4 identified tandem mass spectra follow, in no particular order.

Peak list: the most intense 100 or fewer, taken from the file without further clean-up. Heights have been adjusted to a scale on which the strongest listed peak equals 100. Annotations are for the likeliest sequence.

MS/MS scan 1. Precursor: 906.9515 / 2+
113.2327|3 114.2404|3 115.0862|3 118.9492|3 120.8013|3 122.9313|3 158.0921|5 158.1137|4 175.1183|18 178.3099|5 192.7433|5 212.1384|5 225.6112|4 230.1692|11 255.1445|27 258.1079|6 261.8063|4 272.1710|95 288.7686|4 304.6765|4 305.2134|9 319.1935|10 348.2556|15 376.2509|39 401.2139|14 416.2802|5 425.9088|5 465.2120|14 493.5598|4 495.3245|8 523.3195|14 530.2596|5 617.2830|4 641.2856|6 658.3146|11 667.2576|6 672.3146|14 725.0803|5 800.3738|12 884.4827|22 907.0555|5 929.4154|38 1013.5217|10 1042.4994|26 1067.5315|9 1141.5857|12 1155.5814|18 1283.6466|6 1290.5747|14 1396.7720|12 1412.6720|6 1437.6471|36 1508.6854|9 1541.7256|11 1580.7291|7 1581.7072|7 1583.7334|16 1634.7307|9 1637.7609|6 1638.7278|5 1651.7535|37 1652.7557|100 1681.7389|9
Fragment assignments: 175.1183 y1 | 272.1710 y2 | 401.2139 y3 | 530.2596 y4 | 658.3146 y5 | 884.4827 y7 | 1013.5217 y8 | 1141.5857 y9 | 1290.5747 y10 | 1437.6471 y11 | 376.2509 b1 | 523.3195 b2 | 672.3146 b3 | 800.3738 b4 | 929.4154 b5 | 1042.4994 b6 | 1155.5814 b7 | 1283.6466 b8 | 1412.6720 b9 | 1541.7256 b10 | 158.0921 y1-NH3 | 255.1445 y2-NH3 | 641.2856 y5-NH3 | 348.2556 a1 | 495.3245 a2 | 258.1079 internal QE | 305.2134 whole tag
Top candidate: [+304.2071]-AFC[+45.9877]QELLQEEPR (probable, 90%)

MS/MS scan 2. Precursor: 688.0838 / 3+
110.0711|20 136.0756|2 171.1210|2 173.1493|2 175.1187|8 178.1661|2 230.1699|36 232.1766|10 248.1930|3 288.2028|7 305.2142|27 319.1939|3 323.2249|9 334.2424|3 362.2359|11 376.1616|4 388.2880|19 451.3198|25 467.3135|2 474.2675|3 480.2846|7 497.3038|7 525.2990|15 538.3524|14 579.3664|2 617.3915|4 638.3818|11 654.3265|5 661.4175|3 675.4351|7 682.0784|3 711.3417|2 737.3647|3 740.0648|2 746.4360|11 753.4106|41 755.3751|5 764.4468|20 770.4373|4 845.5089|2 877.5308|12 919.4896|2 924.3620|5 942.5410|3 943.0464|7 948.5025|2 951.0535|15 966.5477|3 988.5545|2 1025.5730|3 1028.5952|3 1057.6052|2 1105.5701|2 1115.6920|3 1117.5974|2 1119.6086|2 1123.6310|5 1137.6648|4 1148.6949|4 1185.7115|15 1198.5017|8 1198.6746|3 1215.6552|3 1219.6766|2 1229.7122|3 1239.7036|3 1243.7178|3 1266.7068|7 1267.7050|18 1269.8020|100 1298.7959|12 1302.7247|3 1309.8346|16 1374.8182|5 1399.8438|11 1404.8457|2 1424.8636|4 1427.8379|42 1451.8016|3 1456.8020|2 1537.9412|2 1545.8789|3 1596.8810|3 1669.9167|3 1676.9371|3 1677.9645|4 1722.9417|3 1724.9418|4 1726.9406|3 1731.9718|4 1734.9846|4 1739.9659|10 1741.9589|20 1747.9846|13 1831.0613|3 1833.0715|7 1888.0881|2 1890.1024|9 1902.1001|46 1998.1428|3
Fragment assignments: 451.3198 y1 | 538.3524 y2 | 764.4468 y4 | 877.5308 y5 | 1309.8346 y6 | 1424.8636 y7 | 1537.9412 y8 | 362.2359 b1 | 525.2990 b2 | 638.3818 b3 | 753.4106 b4 | 1185.7115 b5 | 1298.7959 b6 | 1427.8379 b7 | 617.3915 y3-H2O | 746.4360 y4-H2O | 334.2424 a1 | 497.3038 a2 | 1399.8438 a7 | 682.0784 precursor-H2O(3+) | 661.4175 internal LDK(tmtpro) | 675.4351 internal K(tmtpro)LE | 136.0756 imm Y | 305.2142 whole tag
Top candidate: (tmtpro)-GYLDK(tmtpro)LEPSK(tmtpro) (confident, 99%)
Precursor error: +0.2 ppm
Intensity explained: 37%
Cleavages seen: 9 of 9
Residues whose order the peaks leave open: none

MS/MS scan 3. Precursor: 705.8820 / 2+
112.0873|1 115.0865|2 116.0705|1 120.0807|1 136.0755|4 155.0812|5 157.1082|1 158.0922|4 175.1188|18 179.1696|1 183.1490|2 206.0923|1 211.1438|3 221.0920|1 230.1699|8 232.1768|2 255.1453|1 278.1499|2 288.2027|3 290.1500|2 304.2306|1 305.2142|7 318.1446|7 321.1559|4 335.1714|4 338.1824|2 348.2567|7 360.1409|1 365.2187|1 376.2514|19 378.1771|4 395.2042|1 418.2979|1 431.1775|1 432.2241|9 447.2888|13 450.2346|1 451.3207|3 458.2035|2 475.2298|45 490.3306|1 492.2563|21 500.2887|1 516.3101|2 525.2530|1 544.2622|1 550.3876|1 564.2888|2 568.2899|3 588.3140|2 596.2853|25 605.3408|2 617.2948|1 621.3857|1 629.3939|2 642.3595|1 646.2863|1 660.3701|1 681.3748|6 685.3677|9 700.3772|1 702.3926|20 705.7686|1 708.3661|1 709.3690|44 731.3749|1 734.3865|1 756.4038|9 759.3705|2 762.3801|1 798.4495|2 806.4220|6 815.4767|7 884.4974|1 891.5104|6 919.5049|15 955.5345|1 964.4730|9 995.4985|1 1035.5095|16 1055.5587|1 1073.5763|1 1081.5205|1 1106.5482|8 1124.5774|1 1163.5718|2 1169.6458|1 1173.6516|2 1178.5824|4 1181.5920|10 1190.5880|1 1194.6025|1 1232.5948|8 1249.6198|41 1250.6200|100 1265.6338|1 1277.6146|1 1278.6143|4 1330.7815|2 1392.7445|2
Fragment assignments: 175.1188 y1 | 338.1824 y2 | 395.2042 y3 | 492.2563 y4 | 605.3408 y5 | 702.3926 y6 | 815.4767 y7 | 964.4730 y8 | 1035.5095 y9 | 376.2514 b1 | 447.2888 b2 | 596.2853 b3 | 709.3690 b4 | 806.4220 b5 | 919.5049 b6 | 1073.5763 b8 | 157.1082 y1-H2O | 158.0922 y1-NH3 | 321.1559 y2-NH3 | 378.1771 y3-NH3 | 475.2298 y4-NH3 | 588.3140 y5-NH3 | 685.3677 y6-NH3 | 798.4495 y7-NH3 | 348.2567 a1 | 568.2899 a3 | 681.3748 a4 | 891.5104 a6 | 155.0812 internal PG | 183.1490 internal LP-CO | 211.1438 internal LP | 221.0920 internal GY | 318.1446 internal PGY | 360.1409 internal C[+45.9877]LP | 365.2187 internal PLPG | 431.1775 internal AC[+45.9877]LP | 112.0873 imm R-NH3 | 136.0755 imm Y | 305.2142 whole tag
Top candidate: [+304.2071]-AAC[+45.9877]LPLPGYR (probable, 90%)

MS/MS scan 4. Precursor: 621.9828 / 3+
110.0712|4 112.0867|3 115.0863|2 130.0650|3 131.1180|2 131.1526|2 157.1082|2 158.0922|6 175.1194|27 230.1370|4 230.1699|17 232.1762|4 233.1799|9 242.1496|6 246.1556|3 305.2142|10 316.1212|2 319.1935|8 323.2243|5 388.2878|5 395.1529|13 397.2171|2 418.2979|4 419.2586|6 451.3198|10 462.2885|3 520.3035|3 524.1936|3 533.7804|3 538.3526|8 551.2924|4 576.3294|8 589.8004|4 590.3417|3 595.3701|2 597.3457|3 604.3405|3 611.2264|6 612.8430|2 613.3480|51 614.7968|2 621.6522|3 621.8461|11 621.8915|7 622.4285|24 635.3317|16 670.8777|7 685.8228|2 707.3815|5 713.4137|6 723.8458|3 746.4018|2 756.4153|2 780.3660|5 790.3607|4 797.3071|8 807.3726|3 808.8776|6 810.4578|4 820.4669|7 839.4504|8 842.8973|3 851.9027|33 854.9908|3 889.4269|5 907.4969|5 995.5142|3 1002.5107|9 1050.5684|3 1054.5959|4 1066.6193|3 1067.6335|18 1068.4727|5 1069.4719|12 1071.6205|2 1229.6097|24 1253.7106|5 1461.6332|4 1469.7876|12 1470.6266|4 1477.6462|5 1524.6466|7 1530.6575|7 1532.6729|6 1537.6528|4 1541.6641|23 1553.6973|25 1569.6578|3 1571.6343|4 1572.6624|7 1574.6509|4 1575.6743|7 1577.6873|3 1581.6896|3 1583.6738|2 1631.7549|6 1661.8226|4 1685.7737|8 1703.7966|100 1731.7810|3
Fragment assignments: 175.1194 y1 | 246.1556 y2 | 395.1529 y3 | 524.1936 y4 | 611.2264 y5 | 797.3071 y6 | 1229.6097 y7 | 419.2586 b1 | 520.3035 b2 | 635.3317 b3 | 1067.6335 b4 | 1253.7106 b5 | 670.8777 b6(2+) | 1469.7876 b7 | 157.1082 y1-H2O | 158.0922 y1-NH3 | 112.0867 imm R-NH3 | 305.2142 whole tag
Top candidate: [+304.2071]-NTDK[+304.2071]WSEC[+45.9877]AR (probable, 90%)

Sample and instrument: The analysed material came from Mus musculus. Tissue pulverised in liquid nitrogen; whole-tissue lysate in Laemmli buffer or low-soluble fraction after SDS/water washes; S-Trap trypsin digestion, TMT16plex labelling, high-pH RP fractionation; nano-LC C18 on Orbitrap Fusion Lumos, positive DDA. The protease used was trypsin. The data come from Orbitrap Fusion Lumos.